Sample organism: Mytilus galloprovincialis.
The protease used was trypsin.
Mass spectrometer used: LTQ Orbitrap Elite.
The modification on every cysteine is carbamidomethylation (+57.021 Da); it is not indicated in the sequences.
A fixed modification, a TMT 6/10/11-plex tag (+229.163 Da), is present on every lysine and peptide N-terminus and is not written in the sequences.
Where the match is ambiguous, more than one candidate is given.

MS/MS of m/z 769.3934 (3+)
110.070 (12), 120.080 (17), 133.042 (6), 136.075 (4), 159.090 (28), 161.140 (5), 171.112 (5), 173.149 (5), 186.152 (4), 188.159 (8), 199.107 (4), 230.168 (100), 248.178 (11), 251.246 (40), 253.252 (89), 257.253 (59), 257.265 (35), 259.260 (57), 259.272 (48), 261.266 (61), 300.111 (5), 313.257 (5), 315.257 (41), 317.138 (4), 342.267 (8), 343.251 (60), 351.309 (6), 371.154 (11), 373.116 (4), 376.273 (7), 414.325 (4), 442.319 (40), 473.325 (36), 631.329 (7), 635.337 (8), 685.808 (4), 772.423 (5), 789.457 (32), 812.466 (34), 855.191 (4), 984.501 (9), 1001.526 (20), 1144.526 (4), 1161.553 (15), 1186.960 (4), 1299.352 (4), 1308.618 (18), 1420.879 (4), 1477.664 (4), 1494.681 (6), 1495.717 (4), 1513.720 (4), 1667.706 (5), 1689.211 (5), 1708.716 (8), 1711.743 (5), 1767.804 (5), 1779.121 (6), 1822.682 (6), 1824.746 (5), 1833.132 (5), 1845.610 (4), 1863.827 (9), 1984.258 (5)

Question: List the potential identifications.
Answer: IVPTGDWFCPDCRPK
Conf.: confident, 99%
Lower-ranked matches: none close

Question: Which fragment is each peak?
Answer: 230.17 (intact tag), 343.25 (b1), 315.26 (a1), 442.32 (b2), 473.33 (y2), 812.47 (b6), 789.46 (y4), 159.09 (immonium W), 1001.53 (y6), 1308.62 (y8), 120.08 (immonium F), 1161.55 (y7), 371.15 (int. PTGD), 984.50 (y6-NH3), 376.27 (y1), 133.04 (immonium C(cam)), 772.42 (y4-NH3), 1767.80 (y12), 414.33 (a2), 373.12 (int. CPD), 1144.53 (y7-NH3), 1477.66 (y9-NH3)

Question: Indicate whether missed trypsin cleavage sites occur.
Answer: The peptide contains none.

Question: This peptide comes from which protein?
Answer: Bromodomain adjacent to zinc finger domain protein 1A (MGAL_10B042218, A0A8B6GMW3), residues 1187 to 1201.

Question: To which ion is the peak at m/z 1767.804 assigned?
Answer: That peak, m/z 1767.804, is y12: the last 12 residues (TGDWFCPDCRPK), charge 1+.

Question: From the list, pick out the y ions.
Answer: y1, y2, y4, y6, y7, y8 and y12.